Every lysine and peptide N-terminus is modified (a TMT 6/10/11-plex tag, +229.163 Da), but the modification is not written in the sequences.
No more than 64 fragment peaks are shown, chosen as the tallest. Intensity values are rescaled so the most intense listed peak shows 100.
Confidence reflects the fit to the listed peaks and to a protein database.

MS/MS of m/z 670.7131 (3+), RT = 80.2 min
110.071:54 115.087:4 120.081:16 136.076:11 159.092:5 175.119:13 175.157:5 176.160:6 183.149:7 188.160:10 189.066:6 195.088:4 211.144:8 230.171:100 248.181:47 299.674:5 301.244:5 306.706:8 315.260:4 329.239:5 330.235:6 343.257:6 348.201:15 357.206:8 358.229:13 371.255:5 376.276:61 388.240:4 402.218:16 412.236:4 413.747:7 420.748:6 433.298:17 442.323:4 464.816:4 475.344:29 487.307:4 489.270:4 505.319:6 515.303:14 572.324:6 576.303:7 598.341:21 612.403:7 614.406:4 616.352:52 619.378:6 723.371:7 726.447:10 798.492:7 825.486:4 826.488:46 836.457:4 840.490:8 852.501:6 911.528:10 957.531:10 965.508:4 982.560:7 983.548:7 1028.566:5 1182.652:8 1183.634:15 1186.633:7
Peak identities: 110.071: imm. H, 183.149: int PL-CO, 195.088: int GH, 211.144: int PL, 230.171: whole tag, 306.706: y3++, 376.276: y1, 402.218: b2, 412.236: y6-NH3++, 420.748: y6++, 475.344: y2, 487.307: a3, 515.303: b3, 598.341: b4-H2O, 612.403: y3, 616.352: b4, 726.447: y5, 798.492: a6, 826.488: b6, 840.490: y6, 911.528: y7, 957.531: b7, 982.560: y8, 1028.566: b8
Call: GDITPLMAAANGGHVK (0.99)
Modifications: only the fixed ones
Molecular formula: C82[13C]8H150N22[15N]2O25S
Intensity explained: 60%
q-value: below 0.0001
From protein: Ankyrin repeat domain-containing protein 17 (ANKRD17, O75179)
Taxon: Homo sapiens
Likely co-fragmented peptide: QMSFLEK/2 at m/z 670.89, with 489.270: b2, 505.319: y2, 576.303: b3, 723.371: b4, 836.457: b5, 852.501: y5, 983.548: y6

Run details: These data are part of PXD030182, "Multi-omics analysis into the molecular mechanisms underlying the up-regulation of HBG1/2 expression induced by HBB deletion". The biological material was derived from Homo sapiens. Conditions of this sample: strain: HUDEP2; material: cells; mixed conditions: wild type and HBB knockout. Proteins were proteolysed with trypsin. Note that the data were acquired on LTQ Orbitrap with HCD fragmentation.